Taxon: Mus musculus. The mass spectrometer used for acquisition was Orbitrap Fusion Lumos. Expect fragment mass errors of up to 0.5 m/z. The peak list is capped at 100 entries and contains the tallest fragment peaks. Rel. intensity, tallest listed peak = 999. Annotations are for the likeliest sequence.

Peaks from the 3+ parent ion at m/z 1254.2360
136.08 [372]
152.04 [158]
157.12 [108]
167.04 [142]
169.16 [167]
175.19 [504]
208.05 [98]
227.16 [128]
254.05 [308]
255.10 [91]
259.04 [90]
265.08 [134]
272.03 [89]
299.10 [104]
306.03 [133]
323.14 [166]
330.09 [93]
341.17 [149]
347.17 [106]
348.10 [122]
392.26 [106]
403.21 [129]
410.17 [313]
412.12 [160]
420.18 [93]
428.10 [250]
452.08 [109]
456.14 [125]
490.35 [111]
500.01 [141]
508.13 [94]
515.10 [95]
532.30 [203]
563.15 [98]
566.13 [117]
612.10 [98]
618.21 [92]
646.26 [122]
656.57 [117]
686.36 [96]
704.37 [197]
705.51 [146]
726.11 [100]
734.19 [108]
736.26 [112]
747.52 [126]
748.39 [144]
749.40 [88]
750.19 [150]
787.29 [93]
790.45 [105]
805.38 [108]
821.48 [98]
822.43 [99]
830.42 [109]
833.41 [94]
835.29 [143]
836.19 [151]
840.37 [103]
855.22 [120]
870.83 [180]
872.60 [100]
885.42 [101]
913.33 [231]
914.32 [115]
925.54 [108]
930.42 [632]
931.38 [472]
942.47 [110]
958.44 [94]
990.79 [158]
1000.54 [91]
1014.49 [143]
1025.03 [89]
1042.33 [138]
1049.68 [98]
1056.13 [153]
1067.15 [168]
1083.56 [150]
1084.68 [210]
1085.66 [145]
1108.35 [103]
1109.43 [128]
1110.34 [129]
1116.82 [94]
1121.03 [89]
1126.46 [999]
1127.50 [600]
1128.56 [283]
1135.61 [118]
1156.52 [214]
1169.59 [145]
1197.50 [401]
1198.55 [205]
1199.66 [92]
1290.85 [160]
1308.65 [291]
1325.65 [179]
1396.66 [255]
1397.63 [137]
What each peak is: [(175.19, "y1"), (347.17, "y3"), (532.30, "y6"), (704.37, "y8"), (833.41, "y9"), (930.42, "y10"), (1126.46, "y12"), (1197.50, "y13"), (1325.65, "y14"), (1396.66, "y15"), (748.39, "y16++"), (1290.85, "y26++"), (265.08, "b2"), (157.12, "y1-H2O"), (686.36, "y8-H2O"), (167.04, "b2-H3PO4"), (254.05, "b3-H3PO4"), (341.17, "b4-H3PO4"), (428.10, "b5-H3PO4"), (508.13, "b5-H2O"), (1084.68, "b22-H3PO4++"), (1308.65, "y14-NH3 or b14-H3PO4"), (931.38, "y10 isotope"), (1127.50, "y12 isotope"), (1198.55, "y13 isotope"), (1397.63, "y15 isotope")]
Potential peptides:
  S(ph)PSSSPSSSAPEPQHSEHNLAAVAQAPVPEATGGAGDR 0.55
  SPSSS(ph)PSSSAPEPQHSEHNLAAVAQAPVPEATGGAGDR 0.20
  SPSS(ph)SPSSSAPEPQHSEHNLAAVAQAPVPEATGGAGDR 0.10
The doubt is over which residue is modified.
Protein match: Rho family-interacting cell polarization regulator 1 (Ripor1, Q68FE6)
Residues: 755-792
Organism: Mus musculus
Precursor neutral mass: 3759.686 Da